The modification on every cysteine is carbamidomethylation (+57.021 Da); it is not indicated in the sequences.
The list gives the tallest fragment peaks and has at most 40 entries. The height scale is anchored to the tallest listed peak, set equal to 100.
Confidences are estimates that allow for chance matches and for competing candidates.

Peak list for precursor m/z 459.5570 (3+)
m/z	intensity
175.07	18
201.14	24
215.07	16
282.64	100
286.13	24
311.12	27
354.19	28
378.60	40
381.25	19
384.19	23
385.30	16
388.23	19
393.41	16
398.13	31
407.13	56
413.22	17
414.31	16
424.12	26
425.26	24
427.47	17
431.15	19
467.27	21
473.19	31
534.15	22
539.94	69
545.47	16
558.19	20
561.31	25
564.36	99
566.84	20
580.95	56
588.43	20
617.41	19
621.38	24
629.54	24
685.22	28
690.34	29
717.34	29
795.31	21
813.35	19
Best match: TCNPPDAGPIVVH
Confidence in the match: 0.99
Could also be: none found
Modified residues: only the fixed ones
Chemical formula: C59H93N17O19S
Error: -4.5 ppm
Intensity explained: 47%
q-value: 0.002
Organism: Mus musculus
Order not shown by the fragments: T1-C2, N3-P4, P5-D6, V11-H13
Peak annotations:
282.64 → y5++
311.12 → y6++
354.19 → y3
378.60 → b7++
398.13 → b8-H2O++
407.13 → b8++
467.27 → y4
473.19 → b4
558.19 → y11++
564.36 → y5
621.38 → y6
685.22 → b6
795.31 → b8-H2O
813.35 → b8

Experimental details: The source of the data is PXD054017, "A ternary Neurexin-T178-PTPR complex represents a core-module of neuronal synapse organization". The study's record names Mus musculus and Rattus norvegicus. Sample conditions: material: brain membrane fraction; treatment: affinity purification with anti-PTPRS; method: Orbitrap Elite, CID top10. Digestion was done with trypsin. Acquired with CID fragmentation. Low-resolution MS/MS; allow 0.5 m/z on fragment masses.